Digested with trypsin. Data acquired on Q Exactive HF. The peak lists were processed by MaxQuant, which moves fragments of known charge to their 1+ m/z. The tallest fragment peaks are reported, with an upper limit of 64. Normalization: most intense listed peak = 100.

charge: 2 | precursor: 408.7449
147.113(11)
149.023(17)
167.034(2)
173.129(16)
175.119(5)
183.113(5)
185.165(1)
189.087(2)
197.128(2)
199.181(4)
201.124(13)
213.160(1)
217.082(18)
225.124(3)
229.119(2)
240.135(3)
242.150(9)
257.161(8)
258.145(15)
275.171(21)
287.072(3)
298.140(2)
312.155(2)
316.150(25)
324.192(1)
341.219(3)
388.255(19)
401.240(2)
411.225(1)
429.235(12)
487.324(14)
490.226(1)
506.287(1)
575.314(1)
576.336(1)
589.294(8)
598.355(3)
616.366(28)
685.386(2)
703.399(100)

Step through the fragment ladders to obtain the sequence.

With m/z 408.7449 and charge 2+, the precursor has a neutral mass of 815.475 Da.

For the y series, read from the C-terminus and start from water plus a proton (19.018):
y1 147.113: +128.095 = K
y2 275.171: +128.058 = Q
y3 388.255: +113.084 = L/I
y4 487.324: +99.069 = V
y5 616.366: +129.042 = E
y6 703.399: +87.033 = S
Spacing between the final y ion and MH+: 113.08 = L/I

Stepping through the b ions from the N-terminus, beginning from a proton (1.007):
b2 201.124: +200.117 = a gap, perhaps L/I + S, or T + V
b4 429.235: +228.111 = a gap, perhaps D + L/I, or E + V, or M + P
Delta mass, final b ion to full peptide (MH+ minus water): 369.24 = a gap of unknown composition

Peptide match ISEVLQK; calc. mass 815.475 Da. The mass differences alone cannot distinguish L from I.

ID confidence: firm
Peak annotations:
147.11 → y1
173.13 → a2
183.11 → b2-18
185.17 → int VL-28
189.09 → int SE-28
201.12 → b2
213.16 → int VL
217.08 → int SE
229.12 → int EV
242.15 → int LQ
257.16 → y2-18
258.15 → y2-17
275.17 → y2
298.14 → int SEV-18
312.16 → b3-18
316.15 → int SEV
341.22 → int VLQ
388.26 → y3
401.24 → a4
411.23 → b4-18
429.24 → b4
487.32 → y4
598.36 → y5-18
616.37 → y5
685.39 → y6-18
703.40 → y6